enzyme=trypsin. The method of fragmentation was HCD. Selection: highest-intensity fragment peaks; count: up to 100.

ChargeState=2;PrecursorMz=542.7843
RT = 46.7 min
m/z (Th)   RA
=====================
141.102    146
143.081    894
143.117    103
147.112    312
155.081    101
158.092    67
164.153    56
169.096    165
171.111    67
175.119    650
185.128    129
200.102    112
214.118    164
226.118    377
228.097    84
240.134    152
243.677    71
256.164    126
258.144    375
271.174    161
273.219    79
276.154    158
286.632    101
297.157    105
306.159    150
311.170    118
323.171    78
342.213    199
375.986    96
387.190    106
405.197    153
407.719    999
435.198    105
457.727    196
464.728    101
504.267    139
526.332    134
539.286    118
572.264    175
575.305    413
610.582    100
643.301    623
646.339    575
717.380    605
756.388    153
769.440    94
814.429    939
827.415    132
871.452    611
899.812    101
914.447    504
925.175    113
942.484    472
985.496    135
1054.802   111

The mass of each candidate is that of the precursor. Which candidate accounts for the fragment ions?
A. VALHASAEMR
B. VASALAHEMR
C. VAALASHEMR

Option B, VASALAHEMR.

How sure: 99%
Fragment assignments: a2 (143.12), y1-NH3 (158.09), b2 (171.11), y1 (175.12), b3-H2O (240.13), int(ALA) (256.16), b3 (258.14), y2 (306.16), b4-H2O (311.17), y3 (435.20), y8 2+ (457.73), y4 (572.26), y5 (643.30), y6 (756.39), y7 (827.42), y8 (914.45), y9 (985.50)